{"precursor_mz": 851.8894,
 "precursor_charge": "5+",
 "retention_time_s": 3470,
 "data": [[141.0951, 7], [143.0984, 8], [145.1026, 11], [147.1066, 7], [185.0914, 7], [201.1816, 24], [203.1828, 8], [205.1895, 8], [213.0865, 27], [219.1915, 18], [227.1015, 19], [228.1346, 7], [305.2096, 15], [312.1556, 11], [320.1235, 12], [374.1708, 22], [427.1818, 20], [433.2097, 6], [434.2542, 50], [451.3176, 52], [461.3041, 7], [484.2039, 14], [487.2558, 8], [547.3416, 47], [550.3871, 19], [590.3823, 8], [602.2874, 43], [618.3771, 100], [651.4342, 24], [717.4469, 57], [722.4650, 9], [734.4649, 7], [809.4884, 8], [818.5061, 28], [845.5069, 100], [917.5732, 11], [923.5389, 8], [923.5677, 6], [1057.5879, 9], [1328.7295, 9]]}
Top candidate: (itraq8)-ELAVQPDVDGFLVGGASLK(itraq8)PEFIDIINSATVK(itraq8) - high
Modifications: an iTRAQ 8-plex tag on the N-terminus, an iTRAQ 8-plex tag on K19 and an iTRAQ 8-plex tag on K32
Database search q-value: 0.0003
Organism: Arachis hypogaea
Neutral mass: 4254.411 Da
Order not shown by the fragments: P6-D7, V8-I26
Fragment ions:
  451.3176 y1
  550.3871 y2
  651.4342 y3
  722.4650 y4
  809.4884 y5
  923.5389 y6
  434.2542 b1
  547.3416 b2
  618.3771 b3
  717.4469 b4
  845.5069 b5
  1057.5879 b7
  590.3823 a3
  185.0914 int(PD-CO)
  213.0865 int(PD)
  227.1015 int(PE)
  228.1346 int(VQ)
  312.1556 int(PDV)
  320.1235 int(DGF)
  374.1708 int(PEF)
  427.1818 int(PDVD)
  433.2097 int(DGFL)
  484.2039 int(PDVDG)
  487.2558 int(PEFI)

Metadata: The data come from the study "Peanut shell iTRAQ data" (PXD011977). organism=Arachis hypogaea. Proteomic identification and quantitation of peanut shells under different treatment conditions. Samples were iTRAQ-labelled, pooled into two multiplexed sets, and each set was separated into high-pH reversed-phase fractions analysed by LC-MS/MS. Experimental condition: run type: fraction series; material: shell; extract: high-pH reversed-phase peptide fraction; itraq channels: mixed treatment conditions. Cleavage enzyme: trypsin. Recorded on TripleTOF 5600.